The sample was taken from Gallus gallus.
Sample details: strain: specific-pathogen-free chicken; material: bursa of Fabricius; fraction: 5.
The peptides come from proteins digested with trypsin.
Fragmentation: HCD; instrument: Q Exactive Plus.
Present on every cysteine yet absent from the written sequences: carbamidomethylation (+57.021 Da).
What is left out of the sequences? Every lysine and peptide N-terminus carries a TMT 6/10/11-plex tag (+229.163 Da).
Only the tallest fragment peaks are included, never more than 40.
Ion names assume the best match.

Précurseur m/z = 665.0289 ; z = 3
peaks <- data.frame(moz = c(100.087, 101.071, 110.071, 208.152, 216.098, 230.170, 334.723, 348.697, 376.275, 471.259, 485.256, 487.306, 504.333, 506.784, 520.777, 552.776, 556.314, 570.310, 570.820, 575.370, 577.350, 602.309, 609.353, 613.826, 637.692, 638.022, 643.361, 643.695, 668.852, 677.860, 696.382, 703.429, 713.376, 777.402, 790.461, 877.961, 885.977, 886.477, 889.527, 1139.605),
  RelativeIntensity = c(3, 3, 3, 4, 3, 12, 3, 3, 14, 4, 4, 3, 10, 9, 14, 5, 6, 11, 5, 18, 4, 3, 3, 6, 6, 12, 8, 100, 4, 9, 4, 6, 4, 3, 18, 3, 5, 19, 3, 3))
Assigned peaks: immonium Q (101.071); whole tag (230.170); y1 (376.275); y2-NH3 (487.306); y2 (504.333); b8++ (552.776); y3 (575.370); b9++ (602.309); prec-CH4SO+++ (643.695); y4 (703.429); y5 (790.461); y6 (889.527)
Candidate peptides:
#1 M[Oxidation]RPGVSCAVSQAQK, 90%
Chemical formula: C77[13C]8H147N23[15N]2O25S2
Precursor mass error: -0.1 ppm
Matched intensity: 54%
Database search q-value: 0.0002
Protein match: Large ribosomal subunit protein uL6 (RPL9, A0A1D5NVI1)
Residues: 128-141